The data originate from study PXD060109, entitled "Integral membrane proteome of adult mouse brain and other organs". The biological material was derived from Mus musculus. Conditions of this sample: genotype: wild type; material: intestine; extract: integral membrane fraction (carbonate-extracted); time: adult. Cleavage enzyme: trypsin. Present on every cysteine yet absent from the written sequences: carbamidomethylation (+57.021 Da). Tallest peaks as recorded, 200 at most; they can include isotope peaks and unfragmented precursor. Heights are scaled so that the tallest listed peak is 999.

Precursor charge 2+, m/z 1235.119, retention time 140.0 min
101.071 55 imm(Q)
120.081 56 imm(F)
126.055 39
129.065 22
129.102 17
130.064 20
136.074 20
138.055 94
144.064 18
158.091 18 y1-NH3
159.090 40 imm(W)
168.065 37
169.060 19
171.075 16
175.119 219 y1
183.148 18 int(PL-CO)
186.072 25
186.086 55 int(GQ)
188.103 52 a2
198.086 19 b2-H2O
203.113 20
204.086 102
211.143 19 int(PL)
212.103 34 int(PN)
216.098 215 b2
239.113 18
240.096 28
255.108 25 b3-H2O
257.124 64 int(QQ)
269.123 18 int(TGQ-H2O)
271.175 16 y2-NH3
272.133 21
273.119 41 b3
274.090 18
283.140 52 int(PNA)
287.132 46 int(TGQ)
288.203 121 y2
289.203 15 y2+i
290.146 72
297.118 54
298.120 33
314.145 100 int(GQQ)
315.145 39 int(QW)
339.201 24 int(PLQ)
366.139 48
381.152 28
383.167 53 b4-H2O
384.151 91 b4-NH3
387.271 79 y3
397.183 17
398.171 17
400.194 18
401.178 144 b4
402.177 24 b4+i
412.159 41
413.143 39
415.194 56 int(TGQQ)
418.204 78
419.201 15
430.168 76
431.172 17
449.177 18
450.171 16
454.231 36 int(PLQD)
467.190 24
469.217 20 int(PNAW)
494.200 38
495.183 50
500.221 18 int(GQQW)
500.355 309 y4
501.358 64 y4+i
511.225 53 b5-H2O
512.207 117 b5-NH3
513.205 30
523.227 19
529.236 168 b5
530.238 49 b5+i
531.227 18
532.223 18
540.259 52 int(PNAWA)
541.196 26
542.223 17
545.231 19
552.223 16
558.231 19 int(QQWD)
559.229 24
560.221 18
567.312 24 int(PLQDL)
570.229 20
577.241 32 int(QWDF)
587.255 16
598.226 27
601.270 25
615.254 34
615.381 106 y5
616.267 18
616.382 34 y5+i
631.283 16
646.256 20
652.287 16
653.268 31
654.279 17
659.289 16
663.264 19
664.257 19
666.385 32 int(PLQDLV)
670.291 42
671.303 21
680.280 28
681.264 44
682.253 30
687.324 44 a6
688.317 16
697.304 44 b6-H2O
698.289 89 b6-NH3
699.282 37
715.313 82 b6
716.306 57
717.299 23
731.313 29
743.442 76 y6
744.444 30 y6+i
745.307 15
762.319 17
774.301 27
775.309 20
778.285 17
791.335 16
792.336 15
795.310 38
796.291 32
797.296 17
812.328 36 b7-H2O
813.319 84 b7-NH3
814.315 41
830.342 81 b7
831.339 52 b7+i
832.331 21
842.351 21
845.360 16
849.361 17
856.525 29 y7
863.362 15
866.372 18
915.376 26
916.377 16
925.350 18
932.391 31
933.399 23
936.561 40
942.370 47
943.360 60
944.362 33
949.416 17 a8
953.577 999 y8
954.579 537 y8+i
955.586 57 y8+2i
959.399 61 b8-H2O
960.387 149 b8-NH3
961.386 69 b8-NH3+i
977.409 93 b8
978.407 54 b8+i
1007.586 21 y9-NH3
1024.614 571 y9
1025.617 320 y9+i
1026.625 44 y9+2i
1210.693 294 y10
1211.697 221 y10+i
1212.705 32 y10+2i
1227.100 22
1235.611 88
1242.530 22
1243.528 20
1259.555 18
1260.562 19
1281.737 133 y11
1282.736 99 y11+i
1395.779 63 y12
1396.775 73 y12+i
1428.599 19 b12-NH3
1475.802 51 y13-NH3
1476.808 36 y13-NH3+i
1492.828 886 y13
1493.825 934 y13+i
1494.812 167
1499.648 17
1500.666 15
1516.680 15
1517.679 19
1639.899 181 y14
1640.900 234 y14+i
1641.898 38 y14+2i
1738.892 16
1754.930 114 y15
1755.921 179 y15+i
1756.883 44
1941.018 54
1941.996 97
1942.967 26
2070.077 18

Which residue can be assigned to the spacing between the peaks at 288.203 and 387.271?
The spacing comes out at 99.068. That corresponds to valine (V), residue mass 99.068.

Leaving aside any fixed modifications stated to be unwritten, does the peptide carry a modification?
No, nothing to report.

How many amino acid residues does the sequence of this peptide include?
Its length is 21 residues.

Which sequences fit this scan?
NTGQQWDFPNAWAPLQDLVIR, 99%

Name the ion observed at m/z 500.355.
The m/z 500.355 peak is y4, meaning the last 4 residues (LVIR), charge 1+.

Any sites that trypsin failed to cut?
No, none.

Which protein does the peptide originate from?
Trehalase (Treh, Q9JLT2), residues 454 to 474.

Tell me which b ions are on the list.
b2, b3, b4, b5, b6, b7 and b8.